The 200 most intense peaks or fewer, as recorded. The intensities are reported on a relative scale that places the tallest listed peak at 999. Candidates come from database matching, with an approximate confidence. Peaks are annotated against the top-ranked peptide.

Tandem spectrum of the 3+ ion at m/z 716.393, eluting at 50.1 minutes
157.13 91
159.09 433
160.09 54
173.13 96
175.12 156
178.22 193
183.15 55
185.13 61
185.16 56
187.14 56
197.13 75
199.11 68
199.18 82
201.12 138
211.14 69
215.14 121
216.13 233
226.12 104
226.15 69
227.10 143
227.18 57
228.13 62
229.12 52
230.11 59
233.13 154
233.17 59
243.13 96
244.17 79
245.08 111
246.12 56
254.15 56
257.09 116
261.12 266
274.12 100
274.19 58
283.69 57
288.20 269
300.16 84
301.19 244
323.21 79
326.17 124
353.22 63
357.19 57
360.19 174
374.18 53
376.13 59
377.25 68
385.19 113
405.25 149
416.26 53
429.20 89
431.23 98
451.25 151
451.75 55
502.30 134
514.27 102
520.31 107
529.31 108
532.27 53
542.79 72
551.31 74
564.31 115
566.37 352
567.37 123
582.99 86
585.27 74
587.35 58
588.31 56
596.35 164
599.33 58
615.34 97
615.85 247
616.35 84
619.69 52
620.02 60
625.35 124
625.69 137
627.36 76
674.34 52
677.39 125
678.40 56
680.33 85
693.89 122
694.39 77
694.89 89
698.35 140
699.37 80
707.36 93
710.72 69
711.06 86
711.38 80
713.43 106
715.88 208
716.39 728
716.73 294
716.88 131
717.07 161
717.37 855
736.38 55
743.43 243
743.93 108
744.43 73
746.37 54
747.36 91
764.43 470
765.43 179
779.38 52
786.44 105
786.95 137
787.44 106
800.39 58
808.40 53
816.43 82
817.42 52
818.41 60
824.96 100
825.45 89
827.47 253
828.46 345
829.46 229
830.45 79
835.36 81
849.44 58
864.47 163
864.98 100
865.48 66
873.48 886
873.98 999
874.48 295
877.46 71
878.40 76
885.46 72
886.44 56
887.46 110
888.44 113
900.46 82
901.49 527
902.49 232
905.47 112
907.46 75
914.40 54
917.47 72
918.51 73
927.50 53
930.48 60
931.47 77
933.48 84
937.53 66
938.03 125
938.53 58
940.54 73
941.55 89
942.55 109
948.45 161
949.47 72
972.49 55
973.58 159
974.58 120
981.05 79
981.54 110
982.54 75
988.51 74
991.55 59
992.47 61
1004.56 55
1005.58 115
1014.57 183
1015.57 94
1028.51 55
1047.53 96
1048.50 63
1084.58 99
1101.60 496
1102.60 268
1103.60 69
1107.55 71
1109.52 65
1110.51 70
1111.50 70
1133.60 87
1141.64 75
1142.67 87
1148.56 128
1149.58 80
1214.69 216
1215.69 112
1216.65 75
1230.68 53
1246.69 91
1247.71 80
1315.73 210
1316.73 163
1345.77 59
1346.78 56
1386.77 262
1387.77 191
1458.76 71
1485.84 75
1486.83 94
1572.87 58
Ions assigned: 175.12 y1, 288.20 y2, 564.31 y4, 677.39 y5, 764.43 y6, 901.49 y7, 451.25 y7++, 1014.57 y8, 1101.60 y9, 551.31 y9++, 1214.69 y10, 1315.73 y11, 1386.77 y12, 693.89 y12++, 1485.84 y13, 743.43 y13++, 824.96 y14++, 873.48 y15++, 937.53 y16++, 625.35 y16+++, 981.05 y17++, 274.12 b2, 933.48 b8, 1133.60 b10, 1246.69 b11, 930.48 b16++, 1084.58 y9-NH3, 542.79 y9-NH3++, 599.33 y10-NH3++, 816.43 y14-NH3++, 864.47 y15-H2O++, 385.19 b3-NH3, 246.12 a2, 710.72 precursor-NH3+++, 716.39 precursor+++, 173.13 internal LS-CO, 187.14 internal TL-CO, 197.13 internal TL-H2O, 201.12 internal LS, 215.14 internal TL, 216.13 internal SK, 226.15 internal KP, 233.13 internal PY-CO, 243.13 internal EL, 261.12 internal PY, 360.19 internal PYV, 431.23 internal PYVA, 532.27 internal PYVAT, 159.09 Imm-W, 160.09 Imm-W M+1, 451.75 y7++ M+1, 625.69 y16+++ M+1, 678.40 y5 M+1, 694.39 y12++ M+1, 694.89 y12++ M+2, 711.06 precursor-NH3+++ M+1, 716.73 precursor+++ M+1, 717.07 precursor+++ M+2, 743.93 y13++ M+1, 744.43 y13++ M+2, 765.43 y6 M+1, 864.98 y15-H2O++ M+1, 865.48 y15-H2O++ M+2, 873.98 y15++ M+1, 874.48 y15++ M+2, 902.49 y7 M+1, 938.03 y16++ M+1, 938.53 y16++ M+2, 1015.57 y8 M+1, 1102.60 y9 M+1, 1103.60 y9 M+2, 1215.69 y10 M+1, 1316.73 y11 M+1, 1387.77 y12 M+1, 1486.83 y13 M+1
Possible sequences:
1. WSKPYVATLSLHSLFELR, probability 0.99
PTMs: none
Monoisotopic mass: 2146.1575 Da
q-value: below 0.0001
Neutral mass: 2146.157 Da
Residues whose order the peaks leave open: F15-E16

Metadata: This sample is of Homo sapiens origin. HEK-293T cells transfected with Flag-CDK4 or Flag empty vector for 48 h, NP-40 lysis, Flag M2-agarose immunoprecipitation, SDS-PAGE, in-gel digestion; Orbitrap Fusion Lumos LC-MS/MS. Protein digestion was performed with trypsin. Acquired on Orbitrap Fusion Lumos with HCD.